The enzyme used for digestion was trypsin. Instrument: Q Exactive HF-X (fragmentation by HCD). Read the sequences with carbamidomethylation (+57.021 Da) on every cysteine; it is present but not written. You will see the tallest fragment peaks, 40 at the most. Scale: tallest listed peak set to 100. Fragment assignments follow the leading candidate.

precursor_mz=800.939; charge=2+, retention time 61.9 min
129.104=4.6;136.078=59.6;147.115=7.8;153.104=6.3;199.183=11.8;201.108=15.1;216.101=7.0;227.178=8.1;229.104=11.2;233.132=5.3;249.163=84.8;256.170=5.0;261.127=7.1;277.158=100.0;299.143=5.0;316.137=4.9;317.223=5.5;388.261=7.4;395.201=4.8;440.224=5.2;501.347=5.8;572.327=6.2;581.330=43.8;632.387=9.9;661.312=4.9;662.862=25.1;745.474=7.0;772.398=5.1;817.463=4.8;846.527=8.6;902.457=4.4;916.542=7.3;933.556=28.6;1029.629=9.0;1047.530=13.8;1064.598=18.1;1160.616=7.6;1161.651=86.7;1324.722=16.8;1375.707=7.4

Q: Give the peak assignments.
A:
y1 +K: 147.12
y3 +GI: 317.22
y4 +A: 388.26
y5 +L: 501.35
y6 +M: 632.39
y7 +L: 745.47
y8 +T: 846.53
y9 +S: 933.56
y10 +M: 1064.60
y11 +P: 1161.65
y11^2: 581.33
y12 +Y: 1324.72
y12^2: 662.86
b2 +IY: 277.16
b3 +Y: 440.22
y1-18: 129.10
y11-18^2: 572.33
a2: 249.16
int PM-28: 201.11
int PM: 229.10
int YP-28: 233.13
int YP: 261.13
int PMS: 316.14
int PMSTLM: 661.31
Y immonium: 136.08

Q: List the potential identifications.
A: {"IYYPMSTLMLAGIK": "99%"}

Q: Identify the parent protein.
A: Glucose-1-phosphate thymidylyltransferase (rfbA, A0A2R7ZXY9, Carnobacterium divergens), residues 34 to 47; the same sequence is also encoded elsewhere (other genes: 1).